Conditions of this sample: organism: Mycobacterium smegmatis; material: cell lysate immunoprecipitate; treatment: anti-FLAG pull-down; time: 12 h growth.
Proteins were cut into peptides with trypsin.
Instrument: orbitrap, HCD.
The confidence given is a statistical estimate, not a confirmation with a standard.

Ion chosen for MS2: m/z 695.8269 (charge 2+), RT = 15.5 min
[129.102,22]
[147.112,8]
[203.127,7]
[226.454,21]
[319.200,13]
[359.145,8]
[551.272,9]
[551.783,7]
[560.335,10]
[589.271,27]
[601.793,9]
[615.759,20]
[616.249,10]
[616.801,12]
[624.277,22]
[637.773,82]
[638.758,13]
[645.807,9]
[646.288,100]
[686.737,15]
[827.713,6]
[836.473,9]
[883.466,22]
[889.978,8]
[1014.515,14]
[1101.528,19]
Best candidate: TGMSMGEHAAVTAK - 0.99
Theoretical neutral mass: 1389.6381 Da
Precursor mass error: +0.8 ppm
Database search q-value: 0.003
Measured neutral mass: 1389.639 Da
Peak annotations:
129.102	y1-H2O
147.112	y1
319.200	y3
359.145	b4-H2O
551.272	y11++
560.335	y6
616.801	y12++
883.466	y9
1014.515	y10
1101.528	y11